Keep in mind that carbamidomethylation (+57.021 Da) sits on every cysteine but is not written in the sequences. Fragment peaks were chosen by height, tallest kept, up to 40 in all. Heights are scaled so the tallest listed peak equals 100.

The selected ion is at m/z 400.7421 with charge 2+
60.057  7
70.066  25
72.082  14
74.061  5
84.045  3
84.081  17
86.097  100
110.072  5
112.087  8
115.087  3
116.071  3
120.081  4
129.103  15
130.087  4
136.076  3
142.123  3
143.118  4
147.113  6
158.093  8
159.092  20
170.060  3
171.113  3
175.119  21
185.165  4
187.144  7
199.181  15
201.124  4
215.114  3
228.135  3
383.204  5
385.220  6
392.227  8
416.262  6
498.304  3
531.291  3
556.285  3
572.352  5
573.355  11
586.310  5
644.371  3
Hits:
1. RLDLAGR (90%)
Mods: none
Molecular formula: C33H61N13O10
Monoisotopic mass: 799.4664 Da
Backbone bonds with an ion: 5 of 6
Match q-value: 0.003
Fragment annotation: 175.12 y1 | 416.26 y4 | 531.29 y5 | 644.37 y6 | 385.22 b3 | 498.30 b4 | 158.09 y1-NH3 | 215.11 y2-NH3 | 392.23 p-NH3++ | 86.10 imm L/I | 112.09 imm R-NH3

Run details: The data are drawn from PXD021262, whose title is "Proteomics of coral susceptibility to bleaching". Proteins were digested with trypsin. MS instrument: Q Exactive | fragmentation: HCD.